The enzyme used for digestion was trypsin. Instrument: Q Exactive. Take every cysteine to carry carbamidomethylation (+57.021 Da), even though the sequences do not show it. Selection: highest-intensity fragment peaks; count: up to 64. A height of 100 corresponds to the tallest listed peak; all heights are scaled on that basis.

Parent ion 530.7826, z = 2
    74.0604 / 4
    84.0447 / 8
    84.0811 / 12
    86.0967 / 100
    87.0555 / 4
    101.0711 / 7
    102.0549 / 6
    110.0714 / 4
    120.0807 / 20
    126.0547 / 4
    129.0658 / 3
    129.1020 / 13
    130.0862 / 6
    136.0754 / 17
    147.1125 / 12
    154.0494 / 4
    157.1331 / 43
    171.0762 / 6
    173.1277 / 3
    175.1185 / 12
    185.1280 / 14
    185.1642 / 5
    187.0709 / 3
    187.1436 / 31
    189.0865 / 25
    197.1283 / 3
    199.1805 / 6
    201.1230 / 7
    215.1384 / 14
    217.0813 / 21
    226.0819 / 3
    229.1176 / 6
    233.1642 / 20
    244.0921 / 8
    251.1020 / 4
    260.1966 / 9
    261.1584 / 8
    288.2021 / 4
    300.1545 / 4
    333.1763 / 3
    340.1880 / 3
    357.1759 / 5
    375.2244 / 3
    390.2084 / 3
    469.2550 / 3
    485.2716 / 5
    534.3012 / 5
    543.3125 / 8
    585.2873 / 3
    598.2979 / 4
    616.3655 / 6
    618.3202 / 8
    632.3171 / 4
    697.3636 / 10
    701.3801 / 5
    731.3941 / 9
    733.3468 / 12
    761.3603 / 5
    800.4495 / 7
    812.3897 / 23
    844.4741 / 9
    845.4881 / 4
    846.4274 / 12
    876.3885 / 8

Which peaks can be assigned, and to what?
147.1125 [y1], 260.1966 [y2], 375.2244 [y3], 616.3655 [y5], 731.3941 [y6], 844.4741 [y7], 217.0813 [b2], 129.1020 [y1-H2O], 130.0862 [y1-NH3], 485.2716 [y4-H2O], 189.0865 [a2], 357.1759 [int. DLQ], 84.0447 [imm. E-H2O], 84.0811 [imm. K-NH3], 86.0967 [imm. L/I], 101.0711 [imm. Q], 102.0549 [imm. E]

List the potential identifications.
SELDLQDIK
Posterior probability: 0.99
Alternatives: none
Likely also present: ALDYYM[Oxidation]LR, charge 2, m/z 530.76; its peaks: 175.1185 [y1], 185.1280 [b2], 288.2021 [y2], 300.1545 [b3], 598.2979 [y4], 761.3603 [y5], 876.3885 [y6]